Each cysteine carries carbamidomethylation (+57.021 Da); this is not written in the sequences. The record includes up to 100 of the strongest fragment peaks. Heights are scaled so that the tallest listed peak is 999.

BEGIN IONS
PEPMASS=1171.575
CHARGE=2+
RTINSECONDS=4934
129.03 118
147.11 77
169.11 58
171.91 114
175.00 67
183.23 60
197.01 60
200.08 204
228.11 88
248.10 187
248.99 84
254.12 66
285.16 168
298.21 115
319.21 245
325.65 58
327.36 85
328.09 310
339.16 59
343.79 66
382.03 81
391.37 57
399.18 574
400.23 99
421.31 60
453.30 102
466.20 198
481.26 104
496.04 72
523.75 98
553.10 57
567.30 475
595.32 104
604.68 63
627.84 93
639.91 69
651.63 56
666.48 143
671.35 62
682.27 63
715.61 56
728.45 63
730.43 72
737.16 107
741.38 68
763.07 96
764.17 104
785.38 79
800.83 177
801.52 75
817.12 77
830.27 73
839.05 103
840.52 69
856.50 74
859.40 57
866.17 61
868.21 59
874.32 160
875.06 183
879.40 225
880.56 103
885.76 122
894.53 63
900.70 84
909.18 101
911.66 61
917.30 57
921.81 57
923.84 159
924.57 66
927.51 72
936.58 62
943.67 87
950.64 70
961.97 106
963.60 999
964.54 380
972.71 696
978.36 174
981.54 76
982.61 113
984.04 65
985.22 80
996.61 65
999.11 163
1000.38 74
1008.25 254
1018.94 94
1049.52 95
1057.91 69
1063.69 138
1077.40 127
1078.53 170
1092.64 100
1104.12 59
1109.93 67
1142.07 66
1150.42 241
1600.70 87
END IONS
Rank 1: (carb)-GVQAPVFHVNGDDPEAVTFATK
How sure: 90%
Not ruled out: nothing close
Chemical formula: C104H156N28O34; Cleavages seen: 17 of 21; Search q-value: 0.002; Measured neutral mass: 2341.135 Da; Stretches of unproven order: G1-V2, G11-D12, P14-A16
Peak annotations: 147.11 y1 | 248.10 y2 | 319.21 y3 | 466.20 y4 | 567.30 y5 | 666.48 y6 | 963.60 y9 | 1078.53 y10 | 1600.70 y15 | 800.83 y15²⁺ | 874.32 y16²⁺ | 923.84 y17²⁺ | 972.71 y18²⁺ | 1008.25 y19²⁺ | 200.08 b2 | 328.09 b3 | 399.18 b4 | 595.32 b6 | 879.40 b8 | 978.36 b9 | 1092.64 b10 | 839.05 b16²⁺ | 129.03 y1-H2O | 999.11 y19-H2O²⁺ | 382.03 b4-NH3 | 950.64 a9 | 400.23 b4 isotope | 880.56 b8 isotope | 964.54 y9 isotope

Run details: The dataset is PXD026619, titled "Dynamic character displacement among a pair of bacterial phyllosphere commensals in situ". The study's record names Rhizobium sp. Leaf68 and Sphingomonas sp. Leaf257. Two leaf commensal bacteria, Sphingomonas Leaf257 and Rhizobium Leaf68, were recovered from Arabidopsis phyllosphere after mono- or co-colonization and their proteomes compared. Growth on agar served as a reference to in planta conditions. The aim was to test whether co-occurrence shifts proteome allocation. Protease: trypsin. Peptides were fragmented with HCD and the spectra were recorded on Orbitrap Fusion. Low-resolution MS/MS; allow 0.5 m/z on fragment masses.